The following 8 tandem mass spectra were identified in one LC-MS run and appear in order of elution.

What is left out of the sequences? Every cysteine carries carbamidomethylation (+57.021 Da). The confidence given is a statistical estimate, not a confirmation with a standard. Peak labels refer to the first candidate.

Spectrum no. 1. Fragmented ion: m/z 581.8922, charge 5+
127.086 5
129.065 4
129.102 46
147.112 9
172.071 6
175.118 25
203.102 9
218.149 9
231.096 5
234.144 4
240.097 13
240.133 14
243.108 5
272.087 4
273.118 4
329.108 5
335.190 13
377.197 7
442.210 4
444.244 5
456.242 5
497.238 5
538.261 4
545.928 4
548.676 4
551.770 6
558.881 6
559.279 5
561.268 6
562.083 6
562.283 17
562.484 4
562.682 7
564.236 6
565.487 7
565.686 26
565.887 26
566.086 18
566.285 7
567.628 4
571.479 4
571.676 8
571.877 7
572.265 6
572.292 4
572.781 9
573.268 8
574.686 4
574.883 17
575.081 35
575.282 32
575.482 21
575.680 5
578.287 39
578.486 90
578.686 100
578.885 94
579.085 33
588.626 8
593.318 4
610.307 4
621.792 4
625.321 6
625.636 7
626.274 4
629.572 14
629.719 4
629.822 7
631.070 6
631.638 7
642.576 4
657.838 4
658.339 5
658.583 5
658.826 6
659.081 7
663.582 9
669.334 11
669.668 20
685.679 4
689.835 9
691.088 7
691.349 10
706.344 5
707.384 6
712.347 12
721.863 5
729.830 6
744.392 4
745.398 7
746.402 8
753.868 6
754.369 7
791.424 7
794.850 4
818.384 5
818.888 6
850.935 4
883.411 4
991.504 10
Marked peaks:
y1 +R: 175.118
y7²⁺: 497.238
y8²⁺ +Q: 561.268
y9²⁺ +K: 625.321
y10²⁺ +E: 689.835
y11²⁺ +Q: 753.868
y12²⁺ +E: 818.384
y12³⁺: 545.928
y13³⁺ +K: 588.626
y14³⁺ +E: 631.638
y15³⁺ +L: 669.334
y16³⁺ +E: 712.347
y9-CH4SO²⁺: 593.318
y10-CH4SO²⁺: 657.838
y11-CH4SO²⁺: 721.863
b2-NH3: 240.097
b5-NH3: 626.274
b6-NH3: 754.369
b6-H2O²⁺: 377.197
b7-NH3: 883.411
b7-NH3²⁺: 442.210
b11-H2O²⁺: 691.349
prec-H2O⁵⁺: 578.287
prec-NH3⁵⁺: 578.486
prec-NH3⁵⁺ iso1: 578.686
prec-NH3⁵⁺ iso2: 578.885
prec-NH3⁵⁺ iso3: 579.085
y10-CH4SO²⁺ iso1: 658.339
y15³⁺ iso1: 669.668
y12²⁺ iso1: 818.888
Putative peptide: QQEKEKELEKEQEKQREM(+15.99)EKER
Confidence: near certain, 99%
Lower-ranked matches: none

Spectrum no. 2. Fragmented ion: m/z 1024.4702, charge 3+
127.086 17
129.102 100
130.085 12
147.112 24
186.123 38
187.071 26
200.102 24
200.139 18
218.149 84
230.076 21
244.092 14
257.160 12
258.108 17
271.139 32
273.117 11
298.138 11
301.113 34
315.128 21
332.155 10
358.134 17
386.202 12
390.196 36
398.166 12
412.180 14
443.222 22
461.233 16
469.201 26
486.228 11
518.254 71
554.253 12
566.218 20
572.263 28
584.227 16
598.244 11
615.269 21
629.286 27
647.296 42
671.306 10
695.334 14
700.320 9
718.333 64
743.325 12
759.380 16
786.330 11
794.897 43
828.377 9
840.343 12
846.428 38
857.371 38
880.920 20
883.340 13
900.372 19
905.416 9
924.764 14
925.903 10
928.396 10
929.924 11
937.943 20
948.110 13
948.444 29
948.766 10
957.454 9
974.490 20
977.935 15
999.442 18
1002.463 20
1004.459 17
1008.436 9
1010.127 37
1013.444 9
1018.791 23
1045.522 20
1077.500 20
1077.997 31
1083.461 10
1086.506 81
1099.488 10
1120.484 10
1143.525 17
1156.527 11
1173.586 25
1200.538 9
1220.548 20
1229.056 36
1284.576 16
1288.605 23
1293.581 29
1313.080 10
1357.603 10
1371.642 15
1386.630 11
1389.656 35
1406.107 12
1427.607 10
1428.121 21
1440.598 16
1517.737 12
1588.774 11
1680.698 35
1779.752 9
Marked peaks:
y1 +K: 147.112
y2 +A: 218.149
y4 +GD: 390.196
y5 +A: 461.233
y6 +G: 518.254
y7 +E: 647.296
y8 +A: 718.333
y9 +K: 846.428
y10 +Q: 974.490
y11 +A: 1045.522
y12 +Q: 1173.586
y13 +D: 1288.605
y14 +T: 1389.656
y14²⁺: 695.334
y15 +K: 1517.737
y15²⁺: 759.380
y16 +A: 1588.774
y16²⁺: 794.897
y18²⁺ +GD: 880.920
y19²⁺ +N: 937.943
y20²⁺ +E: 1002.463
y22²⁺ +PA: 1086.506
y23²⁺ +N: 1143.525
y24²⁺ +N: 1200.538
y25²⁺ +G: 1229.056
y26²⁺ +E: 1293.581
y29³⁺ +AGK: 948.110
b2 +(+43.01)-AD: 230.076
b3 +A: 301.113
b4 +G: 358.134
b5 +K: 486.228
b6 +E: 615.269
b8 +GN: 786.330
b9 +N: 900.372
y1-H2O: 129.102
y1-NH3: 130.085
y2-H2O: 200.139
y5-H2O: 443.222
y7-H2O: 629.286
y8-H2O: 700.320
y10-NH3: 957.454
y14-H2O: 1371.642
y22-H2O²⁺: 1077.500
y22-NH3²⁺: 1077.997
y25-NH3²⁺: 1220.548
y26-H2O²⁺: 1284.576
b5-NH3: 469.201
b6-NH3: 598.244
a3: 273.117
prec-NH3³⁺: 1018.791
int GK: 186.123
int DA: 187.071
int QA: 200.102
int EN: 244.092
int QK: 257.160
int AEG: 258.108
int PAE: 298.138
int AEN: 315.128
int AGKE: 386.202
int NPAE: 412.180
int PAENGD: 584.227
y29³⁺ iso1: 948.444
Putative peptide: (+43.01)-ADAGKEGNNPAENGDAKTDQAQKAEGAGDAK
Confidence: near certain, 98%
Lower-ranked matches: none

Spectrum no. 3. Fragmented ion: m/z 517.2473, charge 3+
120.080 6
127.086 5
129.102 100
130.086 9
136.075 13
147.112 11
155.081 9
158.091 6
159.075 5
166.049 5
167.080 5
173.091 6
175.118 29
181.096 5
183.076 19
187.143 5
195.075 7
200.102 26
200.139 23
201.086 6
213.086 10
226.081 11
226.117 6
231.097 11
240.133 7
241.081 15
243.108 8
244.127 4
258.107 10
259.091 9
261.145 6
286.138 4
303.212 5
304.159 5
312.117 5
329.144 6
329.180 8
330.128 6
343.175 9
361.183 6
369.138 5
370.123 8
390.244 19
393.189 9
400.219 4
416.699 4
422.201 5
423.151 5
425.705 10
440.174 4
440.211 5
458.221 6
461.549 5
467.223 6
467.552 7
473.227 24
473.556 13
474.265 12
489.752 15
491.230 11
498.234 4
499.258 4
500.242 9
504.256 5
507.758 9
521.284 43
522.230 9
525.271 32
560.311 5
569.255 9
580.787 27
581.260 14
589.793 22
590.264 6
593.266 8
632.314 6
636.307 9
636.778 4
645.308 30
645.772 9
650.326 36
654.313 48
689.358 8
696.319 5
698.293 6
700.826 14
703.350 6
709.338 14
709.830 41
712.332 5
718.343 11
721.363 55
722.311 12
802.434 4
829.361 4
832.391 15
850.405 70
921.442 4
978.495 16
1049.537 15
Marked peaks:
y1 +K: 147.112
y2 +R: 303.212
y3 +S: 390.244
y4 +M: 521.284
y4²⁺: 261.145
y5 +E: 650.326
y6 +A: 721.363
y6²⁺: 361.183
y7 +E: 850.405
y7²⁺: 425.705
y8 +K: 978.495
y8²⁺: 489.752
y9 +A: 1049.537
y9²⁺: 525.271
y10²⁺ +E: 589.793
y11²⁺ +E: 654.313
y12²⁺ +Q: 718.343
b2 +(+43.01)-AQ: 243.108
b7: 829.361
y1-H2O: 129.102
y1-NH3: 130.086
y4-NH3: 504.256
y5-H2O: 632.314
y6-H2O: 703.350
y7-H2O: 832.391
y7-H2O²⁺: 416.699
y10-H2O²⁺: 580.787
y11-H2O²⁺: 645.308
y12-H2O²⁺: 709.338
y12-NH3²⁺: 709.830
b2-NH3: 226.081
int EA-CO: 173.091
int EA-H2O: 183.076
int AK: 200.139
int EA: 201.086
int EE-CO: 231.097
int EE-H2O: 241.081
int QE: 258.107
int EE: 259.091
int EEA-H2O: 312.117
int EAK: 329.180
int EEA: 330.128
int AKEA: 400.219
int EEAK: 458.221
Putative peptide: (+43.01)-AQEEAKEAEMSRK
Confidence: near certain, 99%
Lower-ranked matches: none

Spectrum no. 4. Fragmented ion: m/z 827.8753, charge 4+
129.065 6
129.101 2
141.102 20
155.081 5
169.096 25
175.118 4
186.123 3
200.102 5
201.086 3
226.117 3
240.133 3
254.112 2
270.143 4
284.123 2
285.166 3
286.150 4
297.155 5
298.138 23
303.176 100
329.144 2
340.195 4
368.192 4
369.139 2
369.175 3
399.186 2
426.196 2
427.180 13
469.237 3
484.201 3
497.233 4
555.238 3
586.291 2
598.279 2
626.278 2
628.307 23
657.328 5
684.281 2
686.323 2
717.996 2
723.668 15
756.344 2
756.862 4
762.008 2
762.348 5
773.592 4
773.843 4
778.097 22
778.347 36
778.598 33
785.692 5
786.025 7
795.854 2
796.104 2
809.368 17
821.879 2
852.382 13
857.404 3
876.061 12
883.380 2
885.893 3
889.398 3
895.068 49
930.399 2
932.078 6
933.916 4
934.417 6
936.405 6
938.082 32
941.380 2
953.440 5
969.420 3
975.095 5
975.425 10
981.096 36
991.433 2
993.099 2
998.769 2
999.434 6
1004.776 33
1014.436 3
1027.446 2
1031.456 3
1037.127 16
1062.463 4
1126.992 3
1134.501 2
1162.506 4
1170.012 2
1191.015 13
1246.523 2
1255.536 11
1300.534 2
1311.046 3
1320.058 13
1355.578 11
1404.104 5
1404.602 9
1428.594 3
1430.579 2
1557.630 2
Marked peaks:
y1 +R: 175.118
y2 +Q: 303.176
y5 +PAD: 586.291
y6 +A: 657.328
y8 +AE: 857.404
y11²⁺ +NQR: 628.307
y14²⁺ +AAD: 756.862
y16²⁺ +EE: 885.893
y19³⁺ +NQR: 723.668
y20³⁺ +D: 762.008
y21³⁺ +A: 785.692
y22³⁺ +A: 809.368
y23³⁺ +E: 852.382
y24³⁺ +A: 876.061
y25³⁺ +G: 895.068
y26³⁺ +E: 938.082
y27³⁺ +E: 981.096
y28³⁺ +A: 1004.776
y29³⁺ +P: 1037.127
y29⁴⁺: 778.097
y30⁴⁺ +A: 795.854
b2 +AG: 129.065
b3 +A: 200.102
b4 +P: 297.155
b5 +A: 368.192
b6 +E: 497.233
b7 +E: 626.278
b10 +GAE: 883.380
y2-H2O: 285.166
y2-NH3: 286.150
b11-H2O: 936.405
a5: 340.195
a6: 469.237
a7: 598.279
int AP-CO: 141.102
int AP: 169.096
int AE: 201.086
int GAP: 226.117
int APA: 240.133
int PAD: 284.123
int PAE: 298.138
int GAEA: 329.144
int APAE: 369.175
int PAEE: 427.180
int PAEEG: 484.201
int PAEEGA: 555.238
y29⁴⁺ iso1: 778.347
y29⁴⁺ iso2: 778.598
y21³⁺ iso1: 786.025
y30⁴⁺ iso1: 796.104
Putative peptide: AGAPAEEGAEAADNQREEAADNQRAEAPADQR
Confidence: near certain, 99%
Lower-ranked matches: none

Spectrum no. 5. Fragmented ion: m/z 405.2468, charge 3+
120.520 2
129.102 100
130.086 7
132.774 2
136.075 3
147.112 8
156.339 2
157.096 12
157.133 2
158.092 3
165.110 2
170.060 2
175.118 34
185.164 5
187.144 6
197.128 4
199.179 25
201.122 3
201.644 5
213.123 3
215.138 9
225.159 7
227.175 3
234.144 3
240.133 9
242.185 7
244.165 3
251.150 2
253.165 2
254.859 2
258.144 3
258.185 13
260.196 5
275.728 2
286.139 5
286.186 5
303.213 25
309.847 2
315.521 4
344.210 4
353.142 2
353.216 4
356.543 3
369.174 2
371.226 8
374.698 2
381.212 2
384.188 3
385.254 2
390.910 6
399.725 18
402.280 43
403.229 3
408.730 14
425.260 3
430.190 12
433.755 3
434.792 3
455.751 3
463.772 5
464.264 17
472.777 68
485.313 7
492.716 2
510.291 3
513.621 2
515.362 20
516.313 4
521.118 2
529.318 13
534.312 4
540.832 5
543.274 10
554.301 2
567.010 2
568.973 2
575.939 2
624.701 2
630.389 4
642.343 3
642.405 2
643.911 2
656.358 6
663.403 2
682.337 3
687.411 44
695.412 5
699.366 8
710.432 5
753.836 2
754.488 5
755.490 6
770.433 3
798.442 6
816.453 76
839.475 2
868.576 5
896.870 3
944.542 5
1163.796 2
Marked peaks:
y1 +R: 175.118
y2 +K: 303.213
y3 +V: 402.280
y3²⁺: 201.644
y4 +I: 515.362
y4²⁺: 258.185
y5 +D: 630.389
y6 +G: 687.411
y6²⁺: 344.210
y7 +E: 816.453
y7²⁺: 408.730
y8 +K: 944.542
y8²⁺: 472.777
y8³⁺: 315.521
y9²⁺ +I: 529.318
y9³⁺: 353.216
b1 +(+43.01)-L: 157.096
b6: 699.366
y1-NH3: 158.092
y2-NH3: 286.186
y3-NH3: 385.254
y7-H2O: 798.442
y7-H2O²⁺: 399.725
y8-H2O²⁺: 463.772
y8-NH3²⁺: 464.264
b4-NH3: 510.291
b6-NH3: 682.337
a1: 129.102
a2: 242.185
int KE-H2O: 240.133
int KE: 258.144
int GDI: 286.139
int IKE: 371.226
int KEGD: 430.190
Putative peptide: (+43.01)-LIKEGDIVKR
Confidence: near certain, 99%
Lower-ranked matches: none

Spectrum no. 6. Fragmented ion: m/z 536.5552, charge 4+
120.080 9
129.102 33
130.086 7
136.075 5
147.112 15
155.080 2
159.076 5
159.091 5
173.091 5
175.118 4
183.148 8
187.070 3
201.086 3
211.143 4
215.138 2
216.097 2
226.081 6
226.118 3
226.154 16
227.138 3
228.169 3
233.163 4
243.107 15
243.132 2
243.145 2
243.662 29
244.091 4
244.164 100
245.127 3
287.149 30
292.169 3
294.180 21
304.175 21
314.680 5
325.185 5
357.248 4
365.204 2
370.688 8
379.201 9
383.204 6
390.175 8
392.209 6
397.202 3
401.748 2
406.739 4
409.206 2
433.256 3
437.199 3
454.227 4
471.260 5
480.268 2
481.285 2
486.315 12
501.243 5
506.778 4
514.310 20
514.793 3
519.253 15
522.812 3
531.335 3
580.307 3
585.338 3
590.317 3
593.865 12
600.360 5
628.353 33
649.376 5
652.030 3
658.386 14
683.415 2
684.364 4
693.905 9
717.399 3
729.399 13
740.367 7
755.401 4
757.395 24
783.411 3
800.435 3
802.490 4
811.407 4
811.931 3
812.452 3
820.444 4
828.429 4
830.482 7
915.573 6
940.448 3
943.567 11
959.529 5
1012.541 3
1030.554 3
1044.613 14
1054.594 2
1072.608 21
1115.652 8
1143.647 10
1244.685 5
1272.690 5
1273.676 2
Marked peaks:
y1 +K: 147.112
y2 +P: 244.164
y3 +I: 357.248
y10²⁺: 593.865
y11²⁺ +E: 658.386
y12²⁺ +A: 693.905
b2 +FR: 304.175
b4 +PL: 514.310
b5 +N: 628.353
b5²⁺: 314.680
b6 +E: 757.395
b6²⁺: 379.201
b7 +A: 828.429
b14²⁺: 820.444
y1-H2O: 129.102
y1-NH3: 130.086
y2-H2O: 226.154
y2-NH3: 227.138
y11-H2O²⁺: 649.376
b2-NH3: 287.149
b6-NH3: 740.367
b6-NH3²⁺: 370.688
b7-NH3: 811.407
b8-NH3: 940.448
b14-NH3²⁺: 811.931
a4: 486.315
a5: 600.360
a6: 729.399
a7: 800.435
int EA-CO: 173.091
int PL-CO: 183.148
int EA: 201.086
int PL: 211.143
int EI-CO: 215.138
int NE-CO: 216.097
int NE-H2O: 226.081
int EI: 243.132
int NE: 244.091
int PLN: 325.185
int PLNE: 454.227
int RPLN: 481.285
imm F: 120.080
Putative peptide: FRPLNEAEILRGDKFIPK
Confidence: near certain, 99%
Lower-ranked matches: none

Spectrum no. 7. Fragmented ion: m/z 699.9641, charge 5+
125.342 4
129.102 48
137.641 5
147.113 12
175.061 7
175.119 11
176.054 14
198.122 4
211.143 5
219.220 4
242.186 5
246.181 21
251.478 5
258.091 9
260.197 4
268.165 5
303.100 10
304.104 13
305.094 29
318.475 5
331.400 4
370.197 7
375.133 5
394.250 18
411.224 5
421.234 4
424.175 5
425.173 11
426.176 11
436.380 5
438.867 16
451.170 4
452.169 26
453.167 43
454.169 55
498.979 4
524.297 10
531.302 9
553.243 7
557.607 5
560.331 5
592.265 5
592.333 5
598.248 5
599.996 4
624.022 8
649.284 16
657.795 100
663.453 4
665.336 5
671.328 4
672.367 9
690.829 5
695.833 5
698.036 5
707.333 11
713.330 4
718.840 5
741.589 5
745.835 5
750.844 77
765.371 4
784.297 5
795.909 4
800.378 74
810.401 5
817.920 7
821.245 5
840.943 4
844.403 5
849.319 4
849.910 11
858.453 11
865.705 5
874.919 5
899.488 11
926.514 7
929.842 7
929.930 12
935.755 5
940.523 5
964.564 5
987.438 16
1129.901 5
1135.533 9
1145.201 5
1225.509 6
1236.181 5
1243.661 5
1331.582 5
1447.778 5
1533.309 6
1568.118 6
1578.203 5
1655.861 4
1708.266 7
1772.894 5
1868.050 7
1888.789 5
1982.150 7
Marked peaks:
y1 +R: 175.119
y4 +AER: 531.302
y10²⁺: 657.795
y10³⁺: 438.867
y11²⁺ +V: 707.333
y12²⁺ +S: 750.844
y13²⁺ +V: 800.378
y14²⁺ +V: 849.910
y15²⁺ +C: 929.930
y16²⁺ +D: 987.438
b2 +LK: 242.186
b6: 672.367
b8 +SV: 858.453
b16²⁺: 899.488
b16³⁺: 599.996
y10-NH3²⁺: 649.284
b17-NH3²⁺: 940.523
int VDC: 375.133
int PVVD: 411.224
int PCFYTD: 784.297
Putative peptide: LKETAESVLKKPVVDCVVSVPCFYTDAERR
Confidence: very likely, 90%
Lower-ranked matches: none

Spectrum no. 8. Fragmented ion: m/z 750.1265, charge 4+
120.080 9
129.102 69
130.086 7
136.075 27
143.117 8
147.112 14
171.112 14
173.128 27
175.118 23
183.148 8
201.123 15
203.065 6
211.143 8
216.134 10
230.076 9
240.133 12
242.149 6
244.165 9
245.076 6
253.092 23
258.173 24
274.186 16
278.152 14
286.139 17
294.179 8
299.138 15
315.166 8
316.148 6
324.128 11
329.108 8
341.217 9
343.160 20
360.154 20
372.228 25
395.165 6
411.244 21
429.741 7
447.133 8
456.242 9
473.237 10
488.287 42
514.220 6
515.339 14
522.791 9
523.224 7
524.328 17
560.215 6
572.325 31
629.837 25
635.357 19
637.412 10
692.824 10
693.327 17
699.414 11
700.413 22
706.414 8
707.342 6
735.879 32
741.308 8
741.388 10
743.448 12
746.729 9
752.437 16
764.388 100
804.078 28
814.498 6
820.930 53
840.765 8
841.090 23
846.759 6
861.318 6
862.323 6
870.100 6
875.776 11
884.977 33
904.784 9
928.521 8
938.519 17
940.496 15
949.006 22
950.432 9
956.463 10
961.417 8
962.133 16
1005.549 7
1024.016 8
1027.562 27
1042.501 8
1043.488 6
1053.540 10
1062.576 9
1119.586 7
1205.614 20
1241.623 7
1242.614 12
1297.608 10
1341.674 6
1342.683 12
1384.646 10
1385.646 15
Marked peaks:
y1 +R: 175.118
y4 +AIR: 515.339
y4²⁺: 258.173
y6 +ID: 743.448
y6²⁺: 372.228
y7²⁺ +D: 429.741
y9²⁺ +SV: 522.791
y10²⁺ +V: 572.325
y11²⁺ +D: 629.837
y13²⁺ +PD: 735.879
y15²⁺ +LG: 820.930
y16²⁺ +K: 884.977
y17²⁺ +Q: 949.006
y18²⁺ +L: 1005.549
y19²⁺ +N: 1062.576
y20²⁺ +N: 1119.586
y20³⁺: 746.729
y22²⁺ +GD: 1205.614
y22³⁺: 804.078
y23³⁺ +Q: 846.759
y24³⁺ +S: 875.776
y25³⁺ +S: 904.784
y27³⁺ +GD: 962.133
b2 +IG: 171.112
b3 +D: 286.139
y17-NH3²⁺: 940.496
a2: 143.117
int DS: 203.065
int DN: 230.076
int LQ: 242.149
Putative peptide: IGDSSQGDNNLQKLGPDDVSVDIDAIRR
Confidence: near certain, 99%
Lower-ranked matches: none

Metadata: Biological source: Homo sapiens. Recorded for this sample: clinical group: histologically normal; time: fetal; material: testis; extract: basic reversed-phase peptide fractionation; method: basic reversed-phase fractionation, LTQ Orbitrap Elite; fraction: 17. enzyme=trypsin. Fragmented using HCD.